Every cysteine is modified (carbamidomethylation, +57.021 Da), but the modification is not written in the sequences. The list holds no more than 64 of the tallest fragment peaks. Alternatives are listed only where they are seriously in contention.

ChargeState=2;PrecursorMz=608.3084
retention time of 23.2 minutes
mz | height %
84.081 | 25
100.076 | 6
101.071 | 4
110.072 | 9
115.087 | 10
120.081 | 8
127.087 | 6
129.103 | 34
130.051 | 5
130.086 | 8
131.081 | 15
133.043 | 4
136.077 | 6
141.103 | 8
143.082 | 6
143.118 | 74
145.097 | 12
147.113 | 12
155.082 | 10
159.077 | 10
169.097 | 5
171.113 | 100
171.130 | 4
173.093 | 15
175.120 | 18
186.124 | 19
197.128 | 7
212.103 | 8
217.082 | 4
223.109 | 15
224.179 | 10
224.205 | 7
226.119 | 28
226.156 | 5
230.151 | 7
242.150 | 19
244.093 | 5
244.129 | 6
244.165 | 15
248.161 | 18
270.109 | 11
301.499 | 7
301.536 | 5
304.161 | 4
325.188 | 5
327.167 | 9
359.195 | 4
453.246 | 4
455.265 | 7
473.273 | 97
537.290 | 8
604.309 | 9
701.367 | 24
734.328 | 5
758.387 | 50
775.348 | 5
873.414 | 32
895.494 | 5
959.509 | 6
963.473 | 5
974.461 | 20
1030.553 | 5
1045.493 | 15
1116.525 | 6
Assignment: VAATDGPMPQTK
Estimated confidence: firm
Close rivals: none
Elemental formula: C51H86N14O18S
Intensity explained: 73%
Bonds covered: 9 of 11
Protein's organism: Streptomyces peucetius
Neutral mass: 1214.602 Da
Residues the ladder does not order: V1-A2, P9-Q10
Fragment ions: imm(K-NH3) at 84.081; imm(Q) at 101.071; internal AA-CO at 115.087; internal GP-CO at 127.087; y1-H2O at 129.103; y1-NH3 at 130.086; internal AA at 143.082; a2 at 143.118; internal AT-CO at 145.097; y1 at 147.113; internal GP at 155.082; b2 at 171.113; internal AT at 173.093; internal TD at 217.082; internal PQ at 226.119; y2-H2O at 230.151; b3 at 242.150; internal AAT at 244.129; y2 at 248.161; internal DGP at 270.109; b4-H2O at 325.188; internal PQT at 327.167; y3-NH3 at 359.195; y4-H2O at 455.265; y4 at 473.273; y5 at 604.309; y6 at 701.367; y7 at 758.387; y8 at 873.414; y9 at 974.461; y10 at 1045.493

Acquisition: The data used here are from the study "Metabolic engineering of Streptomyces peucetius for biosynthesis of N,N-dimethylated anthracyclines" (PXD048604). The sample was sourced from Streptomyces peucetius subsp. caesius. The proteins were cleaved with trypsin. The instrument was Q Exactive HF, and the fragmentation method was HCD.